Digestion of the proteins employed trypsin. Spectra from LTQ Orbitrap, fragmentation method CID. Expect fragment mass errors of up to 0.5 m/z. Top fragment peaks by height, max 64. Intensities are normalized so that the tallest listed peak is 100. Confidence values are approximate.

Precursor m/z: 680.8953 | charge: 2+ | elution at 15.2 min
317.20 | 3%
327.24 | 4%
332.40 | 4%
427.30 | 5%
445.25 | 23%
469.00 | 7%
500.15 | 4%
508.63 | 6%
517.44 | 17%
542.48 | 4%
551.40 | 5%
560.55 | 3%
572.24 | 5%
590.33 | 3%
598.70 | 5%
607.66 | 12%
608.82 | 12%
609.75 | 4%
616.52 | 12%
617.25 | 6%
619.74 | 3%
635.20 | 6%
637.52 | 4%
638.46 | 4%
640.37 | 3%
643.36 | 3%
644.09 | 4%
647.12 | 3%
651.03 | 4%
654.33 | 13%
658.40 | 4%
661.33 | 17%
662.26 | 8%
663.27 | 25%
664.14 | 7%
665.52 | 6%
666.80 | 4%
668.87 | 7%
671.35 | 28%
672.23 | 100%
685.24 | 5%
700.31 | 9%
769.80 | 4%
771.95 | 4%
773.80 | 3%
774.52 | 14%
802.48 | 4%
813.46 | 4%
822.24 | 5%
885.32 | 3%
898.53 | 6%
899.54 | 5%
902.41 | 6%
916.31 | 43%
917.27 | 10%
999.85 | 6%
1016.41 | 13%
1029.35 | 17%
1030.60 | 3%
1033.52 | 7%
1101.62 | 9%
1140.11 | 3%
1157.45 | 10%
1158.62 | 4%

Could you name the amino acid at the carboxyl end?
That is lysine (K).

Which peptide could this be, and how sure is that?
GSSINKITDIKGK 99%

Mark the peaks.
317.20 [a4] | 445.25 [y4] | 607.66 [b12++] | 661.33 [y6] | 662.26 [y6 isotope] | 700.31 [b7] | 774.52 [y7] | 902.41 [y8] | 916.31 [b9] | 917.27 [b9 isotope] | 1016.41 [y9] | 1029.35 [b10] | 1157.45 [b11] | 1158.62 [b11 isotope]

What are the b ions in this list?
b7, b9, b10, b11 and b12.